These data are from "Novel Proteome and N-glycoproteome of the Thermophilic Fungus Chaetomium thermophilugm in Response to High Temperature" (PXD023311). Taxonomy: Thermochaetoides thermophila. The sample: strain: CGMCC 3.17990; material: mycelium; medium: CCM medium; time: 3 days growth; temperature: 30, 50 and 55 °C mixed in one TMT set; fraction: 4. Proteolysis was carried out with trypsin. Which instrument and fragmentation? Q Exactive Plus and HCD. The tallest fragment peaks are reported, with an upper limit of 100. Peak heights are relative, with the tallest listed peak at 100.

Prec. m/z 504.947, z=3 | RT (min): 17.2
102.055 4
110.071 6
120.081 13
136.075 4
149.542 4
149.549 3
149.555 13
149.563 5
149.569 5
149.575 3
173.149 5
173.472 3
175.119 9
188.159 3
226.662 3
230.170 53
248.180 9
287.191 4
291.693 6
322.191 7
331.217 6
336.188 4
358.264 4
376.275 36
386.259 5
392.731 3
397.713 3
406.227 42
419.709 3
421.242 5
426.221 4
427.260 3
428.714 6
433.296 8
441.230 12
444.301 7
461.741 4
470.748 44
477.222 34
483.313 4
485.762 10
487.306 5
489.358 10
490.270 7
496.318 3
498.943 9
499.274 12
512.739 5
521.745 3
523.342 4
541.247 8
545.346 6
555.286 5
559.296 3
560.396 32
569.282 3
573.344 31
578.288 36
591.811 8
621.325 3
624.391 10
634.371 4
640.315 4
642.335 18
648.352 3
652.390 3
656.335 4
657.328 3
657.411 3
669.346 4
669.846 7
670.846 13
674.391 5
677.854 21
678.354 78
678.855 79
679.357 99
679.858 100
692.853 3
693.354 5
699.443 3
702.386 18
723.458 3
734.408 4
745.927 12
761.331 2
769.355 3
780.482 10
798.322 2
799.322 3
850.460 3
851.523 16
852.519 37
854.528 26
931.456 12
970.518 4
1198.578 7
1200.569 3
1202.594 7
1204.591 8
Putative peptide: (tmt)-TLEENDALK(tmt) + a sodium ion in place of a proton (+21.982 Da) (site open)
Posterior probability: 0.90
From protein: ATP synthase subunit alpha (CTHT_0073120, G0SHR7)
Neutral mass: 1511.819 Da
Fragment assignments: y1 376.275 | y2 489.358 | y3 560.396 | y5^2 406.227 | y6^2 470.748 | y8^2 591.811 | b1 331.217 | b2 444.301 | b3 573.344 | b4 702.386 | y1-18 358.264 | y5-17^2 397.713 | y6-18^2 461.741 | a3 545.346 | a4 674.391 | parent-18^3 498.943 | parent-17^3 499.274 | Imm-E 102.055 | whole tag 230.170